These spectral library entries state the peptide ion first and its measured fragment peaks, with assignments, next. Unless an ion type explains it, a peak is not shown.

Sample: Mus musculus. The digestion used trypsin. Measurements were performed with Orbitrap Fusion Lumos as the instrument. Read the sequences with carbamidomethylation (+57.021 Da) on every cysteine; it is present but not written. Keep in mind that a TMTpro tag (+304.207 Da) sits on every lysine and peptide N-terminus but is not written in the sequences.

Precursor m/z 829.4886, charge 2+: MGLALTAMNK
104.054 / 146 (immonium M)
305.216 / 1000 (tag ion)
408.261 / 224 (a1)
436.259 / 374 (b1)
451.324 / 864 (y1)
493.281 / 347 (b2)
565.368 / 664 (y2)
578.370 / 245 (a3)
606.365 / 641 (b3)
677.399 / 998 (b4)
696.402 / 266 (y3)
750.431 / 160 (y4-NH3)
767.442 / 400 (y4)
790.491 / 380 (b5)
868.488 / 251 (y5)
891.536 / 383 (b6)
962.564 / 222 (b7)
981.572 / 226 (y6)
Confidence: almost certain, 99%

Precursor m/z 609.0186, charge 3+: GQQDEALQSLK
101.072 / 181 (immonium Q)
102.055 / 162 (immonium E)
245.078 / 95 (internal-DE)
305.217 / 218 (tag ion)
362.238 / 201 (b1)
451.321 / 1000 (y1)
490.296 / 357 (b2)
564.410 / 238 (y2)
590.357 / 88 (a3)
618.358 / 130 (b3)
651.439 / 330 (y3)
733.382 / 318 (b4)
761.491 / 77 (y4-H2O)
779.506 / 72 (y4)
862.427 / 293 (b5)
933.471 / 335 (b6)
Confidence: almost certain, 99%

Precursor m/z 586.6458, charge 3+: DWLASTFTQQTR
101.071 / 61 (immonium Q)
120.081 / 454 (immonium F)
158.094 / 44 (y1-NH3)
159.092 / 110 (immonium W)
175.120 / 172 (y1)
212.104 / 40 (internal-TQ-H2O)
221.130 / 84 (internal-TF-CO)
230.116 / 49 (internal-TQ)
249.126 / 36 (internal-TF)
259.141 / 39 (y2-NH3)
276.168 / 60 (y2)
305.216 / 39 (tag ion)
358.174 / 27 (internal-TQQ)
387.200 / 46 (y3-NH3)
404.228 / 105 (y3)
420.244 / 681 (b1)
515.260 / 64 (y4-NH3)
532.287 / 163 (y4)
578.329 / 195 (a2)
606.324 / 1000 (b2)
633.334 / 449 (y5)
691.413 / 104 (a3)
719.408 / 444 (b3)
780.403 / 301 (y6)
790.444 / 145 (b4)
859.467 / 83 (b5-H2O)
877.474 / 40 (b5)
881.452 / 136 (y7)
960.517 / 36 (b6-H2O)
968.484 / 208 (y8)
1021.517 / 44 (y9-H2O)
1039.529 / 116 (y9)
Confidence: almost certain, 99%

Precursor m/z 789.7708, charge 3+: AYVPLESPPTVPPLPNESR
136.076 / 75 (immonium Y)
175.119 / 77 (y1)
278.152 / 167 (internal-PPT-H2O)
296.164 / 70 (internal-PPT)
305.214 / 79 (tag ion)
376.255 / 151 (b1)
455.247 / 195 (y8 2+)
539.318 / 468 (b2)
602.294 / 190 (y5)
610.391 / 163 (a3)
638.386 / 1000 (b3)
812.437 / 205 (y7)
848.535 / 73 (b5)
891.468 / 82 (y8-H2O)
892.463 / 139 (y8-NH3)
909.482 / 854 (y8)
1064.594 / 122 (b7)
1206.653 / 135 (y11)
Confidence: almost certain, 99%

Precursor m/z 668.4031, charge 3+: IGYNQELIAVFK
101.072 / 204 (immonium Q)
102.056 / 230 (immonium E)
120.082 / 387 (immonium F)
136.076 / 689 (immonium Y)
418.301 / 649 (b1)
451.322 / 812 (y1)
475.323 / 859 (b2)
598.395 / 1000 (y2)
638.389 / 819 (b3)
697.460 / 375 (y3)
752.424 / 419 (b4)
768.497 / 449 (y4)
880.486 / 408 (b5)
1009.535 / 492 (b6)
1122.618 / 228 (b7)
Confidence: almost certain, 99%